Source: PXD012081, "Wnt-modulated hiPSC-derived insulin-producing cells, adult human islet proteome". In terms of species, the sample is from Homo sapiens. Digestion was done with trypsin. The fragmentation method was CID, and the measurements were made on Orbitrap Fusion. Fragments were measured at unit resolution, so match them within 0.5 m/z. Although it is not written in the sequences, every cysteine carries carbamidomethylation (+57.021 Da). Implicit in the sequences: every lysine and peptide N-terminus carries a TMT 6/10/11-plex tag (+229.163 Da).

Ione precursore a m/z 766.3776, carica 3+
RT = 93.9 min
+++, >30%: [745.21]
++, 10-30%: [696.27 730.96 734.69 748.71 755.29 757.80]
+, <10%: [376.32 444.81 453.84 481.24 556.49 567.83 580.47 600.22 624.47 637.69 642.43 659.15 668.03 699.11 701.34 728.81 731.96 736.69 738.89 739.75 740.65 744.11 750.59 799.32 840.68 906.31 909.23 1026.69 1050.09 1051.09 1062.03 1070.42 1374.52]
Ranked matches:
1. NHPQLSPMISGQDEDMLR | highly likely, 90%
Formula: C93[13C]4H158N27[15N]O32S2 | Mass error: -1.4 ppm | Share of listed intensity explained: 20% | Backbone bonds with an ion: 6 of 17 | Species: Homo sapiens | Measured neutral mass: 2296.111 Da
Fragment matches:
444.81,b6-H2O++ or y7-H2O++
481.24,b2
567.83,b8++
624.47,b9++
668.03,b10++
696.27,y12++ or b11++
730.96,y13-H2O++
739.75,y13++
906.31,y7 or b6
1062.03,b17++